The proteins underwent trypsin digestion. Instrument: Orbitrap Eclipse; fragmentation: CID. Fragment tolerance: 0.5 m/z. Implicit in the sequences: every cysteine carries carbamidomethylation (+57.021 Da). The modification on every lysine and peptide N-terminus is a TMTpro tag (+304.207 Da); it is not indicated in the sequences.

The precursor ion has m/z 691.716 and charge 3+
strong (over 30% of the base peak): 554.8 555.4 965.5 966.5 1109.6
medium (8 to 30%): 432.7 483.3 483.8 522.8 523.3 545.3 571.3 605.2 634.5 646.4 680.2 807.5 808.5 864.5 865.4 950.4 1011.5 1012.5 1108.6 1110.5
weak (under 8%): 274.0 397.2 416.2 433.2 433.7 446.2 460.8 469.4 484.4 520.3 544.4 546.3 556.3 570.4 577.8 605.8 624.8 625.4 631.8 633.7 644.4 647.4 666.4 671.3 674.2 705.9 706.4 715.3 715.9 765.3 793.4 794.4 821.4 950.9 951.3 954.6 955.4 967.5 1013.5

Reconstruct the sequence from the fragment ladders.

The precursor at m/z 691.716 with charge 3+ has a neutral mass of 2072.126 Da.

Stepping through the y ions from the C-terminus, beginning from water plus a proton (19.018):
y? 416.2: +397.2 = residues not identified by this step
y? 545.3: +129.1 = E
y? 644.4: +99.1 = V
y? 807.5: +163.1 = Y
y? 954.6: +147.1 = F
y? 1011.5: +56.9 = G
y? 1108.6: +97.1 = P
What remains between the final y ion and the whole peptide (MH+)? 964.5 = residues not identified by this step

b ions read from the N-terminal end; the starting point is a proton (1.007):
b? 646.4: +645.4 = residues not identified by this step
b? 793.4: +147.0 = F
b? 864.5: +71.1 = A
b? 965.5: +101.0 = T

Partial sequence: (645.4 Da)FATPGFYVE(397.2 Da).

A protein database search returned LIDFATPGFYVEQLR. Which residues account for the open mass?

(tmtpro)-LID accounts for the 645.4 gap (calc. 645.402).
QLR accounts for the 397.2 gap (calc. 397.244).
Calculated mass 2072.127 Da; observed 2072.126 Da.

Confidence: 99%
Peaks accounted for:
| m/z | ion |
|---|---|
| 416.2 | y3 |
| 432.7 | b5++ |
| 483.3 | b6++ |
| 522.8 | b7-H2O++ |
| 545.3 | y4 |
| 546.3 | y4 13C |
| 554.8 | y9++ |
| 605.2 | y10++ |
| 644.4 | y5 |
| 646.4 | b3 |
| 647.4 | b3 13C |
| 715.3 | b10++ |
| 793.4 | b4 |
| 807.5 | y6 |
| 864.5 | b5 |
| 865.4 | b5 13C |
| 950.4 | b14++ |
| 954.6 | y7 |
| 965.5 | b6 |
| 1011.5 | y8 |
| 1108.6 | y9 |